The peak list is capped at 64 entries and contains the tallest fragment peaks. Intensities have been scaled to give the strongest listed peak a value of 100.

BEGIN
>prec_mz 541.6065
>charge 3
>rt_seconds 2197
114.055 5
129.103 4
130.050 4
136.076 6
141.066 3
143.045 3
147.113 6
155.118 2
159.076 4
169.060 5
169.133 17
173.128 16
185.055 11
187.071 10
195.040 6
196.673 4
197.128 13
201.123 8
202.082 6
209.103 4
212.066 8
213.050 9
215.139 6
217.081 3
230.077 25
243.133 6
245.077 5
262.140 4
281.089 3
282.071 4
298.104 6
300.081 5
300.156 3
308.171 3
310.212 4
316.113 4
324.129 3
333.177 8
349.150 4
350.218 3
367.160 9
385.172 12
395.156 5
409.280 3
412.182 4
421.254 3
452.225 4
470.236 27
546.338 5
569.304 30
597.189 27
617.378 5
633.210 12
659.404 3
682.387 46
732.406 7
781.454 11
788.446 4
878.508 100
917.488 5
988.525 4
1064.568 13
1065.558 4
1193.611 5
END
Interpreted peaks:
mz,ion
147.113,y1 +K
262.140,y2 +D
333.177,y3 +A
470.236,y4 +H
569.304,y5 +V
682.387,y6 +I
781.454,y7 +V
878.508,y8 +P
1064.568,y10 +GE
1193.611,y11 +E
230.077,b2 +DN
129.103,y1-H2O
452.225,y4-H2O
212.066,b2-H2O
213.050,b2-NH3
300.081,b3-NH3
412.182,b4-H2O
202.082,a2
159.076,int(EG-CO)
169.060,int(EG-H2O)
169.133,int(PV-CO)
173.128,int(SL-CO)
187.071,int(EG)
197.128,int(PV)
201.123,int(SL)
209.103,int(HA)
215.139,int(LE-CO)
243.133,int(LE)
298.104,int(EGE-H2O)
300.156,int(LEG)
308.171,int(VHA)
310.212,int(PVI)
316.113,int(EGE)
324.129,int(HAD)
350.218,int(IVH)
409.280,int(PVIV)
421.254,int(IVHA)
546.338,int(PVIVH)
617.378,int(PVIVHA)
Assignment: DNSLEGEPVIVHADK
ID confidence: very strong
Calculated monoisotopic mass: 1621.7948 Da; Precursor error: +1.8 ppm; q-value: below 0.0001; Taxon: Sordaria macrospora; Neutral mass: 1621.798 Da; Stretches of unproven order: D1-N2, S3-L4, G6-E7

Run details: The sample derives from Sordaria macrospora. Sample conditions: strain: R19027 (wild type); genotype: wild type; genome: PRJNA391581; material: mycelium; time: 7 days; medium: BMM liquid medium; method: trypsin digestion, pH 8. Peptides were generated by digestion with trypsin.